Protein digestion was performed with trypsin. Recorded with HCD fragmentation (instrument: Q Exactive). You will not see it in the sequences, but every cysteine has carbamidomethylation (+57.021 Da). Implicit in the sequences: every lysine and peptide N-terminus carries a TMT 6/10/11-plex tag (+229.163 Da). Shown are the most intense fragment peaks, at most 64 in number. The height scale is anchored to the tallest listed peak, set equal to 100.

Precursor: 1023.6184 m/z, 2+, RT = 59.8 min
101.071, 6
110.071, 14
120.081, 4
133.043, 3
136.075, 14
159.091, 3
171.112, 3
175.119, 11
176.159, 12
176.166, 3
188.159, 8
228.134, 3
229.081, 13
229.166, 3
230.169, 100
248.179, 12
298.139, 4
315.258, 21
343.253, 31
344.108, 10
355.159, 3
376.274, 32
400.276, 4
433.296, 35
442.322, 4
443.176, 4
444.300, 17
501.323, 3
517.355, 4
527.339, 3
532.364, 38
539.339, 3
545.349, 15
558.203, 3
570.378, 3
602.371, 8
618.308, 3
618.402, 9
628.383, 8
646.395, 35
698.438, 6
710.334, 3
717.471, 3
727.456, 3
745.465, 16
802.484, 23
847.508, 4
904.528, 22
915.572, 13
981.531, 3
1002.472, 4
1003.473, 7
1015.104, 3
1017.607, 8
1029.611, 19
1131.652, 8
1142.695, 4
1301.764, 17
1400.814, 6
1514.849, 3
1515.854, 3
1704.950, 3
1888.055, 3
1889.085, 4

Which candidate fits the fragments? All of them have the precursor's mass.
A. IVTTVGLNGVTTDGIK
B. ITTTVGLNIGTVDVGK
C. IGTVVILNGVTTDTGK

Choose B, ITTTVGLNIGTVDVGK.

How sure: firm
What each peak is: internal GL 171.112; internal LN 228.134; whole tag 230.169; a1+ 315.258; b1+ 343.253; y1+ 376.274; y2+ 433.296; b2+ 444.300; a3+ 517.355; b3-H2O+ 527.339; y3+ 532.364; b3+ 545.349; a4+ 618.402; b4-H2O+ 628.383; b4+ 646.395; a5+ 717.471; b5-H2O+ 727.456; b5+ 745.465; b6+ 802.484; y6+ 847.508; y7+ 904.528; b7+ 915.572; precursor-NH3++ 1015.104; y8+ 1017.607; b8+ 1029.611; y9+ 1131.652; b9+ 1142.695; y11+ 1301.764; b13+ 1514.849; b13+ M+1 1515.854